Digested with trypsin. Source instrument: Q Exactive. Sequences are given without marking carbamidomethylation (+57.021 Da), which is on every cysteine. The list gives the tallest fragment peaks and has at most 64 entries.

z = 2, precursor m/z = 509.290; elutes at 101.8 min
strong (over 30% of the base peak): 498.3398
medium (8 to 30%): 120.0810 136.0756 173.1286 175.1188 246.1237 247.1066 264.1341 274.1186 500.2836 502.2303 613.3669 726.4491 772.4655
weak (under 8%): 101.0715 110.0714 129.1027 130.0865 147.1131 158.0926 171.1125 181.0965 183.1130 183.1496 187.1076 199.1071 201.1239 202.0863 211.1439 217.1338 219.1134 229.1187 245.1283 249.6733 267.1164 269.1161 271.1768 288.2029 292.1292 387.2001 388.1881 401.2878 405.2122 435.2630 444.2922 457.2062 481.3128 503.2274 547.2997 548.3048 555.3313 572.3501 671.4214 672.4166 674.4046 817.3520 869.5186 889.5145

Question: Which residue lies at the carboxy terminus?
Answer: Arginine, R.

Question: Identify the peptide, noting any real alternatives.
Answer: QYLDPLLR
Chance of being right: 0.99

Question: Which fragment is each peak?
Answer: y4 = 498.3398, y1 = 175.1188, y6 = 726.4491, y5 = 613.3669, b2-H2O = 274.1186, b4-H2O = 502.2303, prec-H2O 2+ = 500.2836, a2 = 264.1341, immonium Y = 136.0756, y4 2+ = 249.6733, y4-NH3 = 481.3128, internal-PL-CO = 183.1496, internal-LD = 229.1187, y7 = 889.5145, b3-H2O = 387.2001, y2-NH3 = 271.1768, a1 = 101.0715, y2 = 288.2029, y3 = 401.2878, internal-LD-CO = 201.1239, b3-NH3 = 388.1881, internal-PL = 211.1439, b2 = 292.1292, y1-NH3 = 158.0926, b3 = 405.2122

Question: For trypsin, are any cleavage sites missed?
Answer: No missed sites.